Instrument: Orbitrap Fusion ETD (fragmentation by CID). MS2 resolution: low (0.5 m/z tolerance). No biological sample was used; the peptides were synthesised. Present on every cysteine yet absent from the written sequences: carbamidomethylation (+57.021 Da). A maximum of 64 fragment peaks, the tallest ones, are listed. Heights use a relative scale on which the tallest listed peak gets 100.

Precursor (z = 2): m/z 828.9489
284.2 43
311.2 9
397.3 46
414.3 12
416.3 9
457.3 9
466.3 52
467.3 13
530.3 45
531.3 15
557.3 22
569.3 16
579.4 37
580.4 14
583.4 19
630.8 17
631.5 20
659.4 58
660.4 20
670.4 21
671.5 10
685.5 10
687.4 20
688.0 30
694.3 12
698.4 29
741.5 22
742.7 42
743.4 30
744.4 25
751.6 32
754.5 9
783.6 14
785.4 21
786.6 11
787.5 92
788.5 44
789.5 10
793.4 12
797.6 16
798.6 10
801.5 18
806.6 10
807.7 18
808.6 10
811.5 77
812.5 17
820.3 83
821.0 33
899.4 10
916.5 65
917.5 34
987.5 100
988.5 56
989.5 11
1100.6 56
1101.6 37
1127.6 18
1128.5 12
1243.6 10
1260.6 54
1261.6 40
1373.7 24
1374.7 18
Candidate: [Acetyl]-LQLCLAEKENLQR
Certainty: 90%
Mods: acetylation on the N-terminus; Molecular formula: C70H121N21O23S; Bond coverage: 10 of 12; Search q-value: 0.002; Stretches of unproven order: L11-R13
Assignments: y8 (987.5); y6 (787.5); prec-H2O++ (820.3); y7 (916.5); y5 (659.4); y9 (1100.6); y8 isotope (988.5); y10 (1260.6); b3 (397.3); y4 (530.3); y6 isotope (788.5); b2 (284.2); y10 isotope (1261.6); y9 isotope (1101.6); y7 isotope (917.5); y12++ (751.6); y11 (1373.7); b6 (741.5); b4 (557.3); b5 (670.4); y11++ (687.4); y5 isotope (660.4); b9 (1127.6); y11 isotope (1374.7); y10++ (630.8); y4 isotope (531.3); b9 isotope (1128.5); b5 isotope (671.5); y7-NH3 (899.4); y3 (416.3)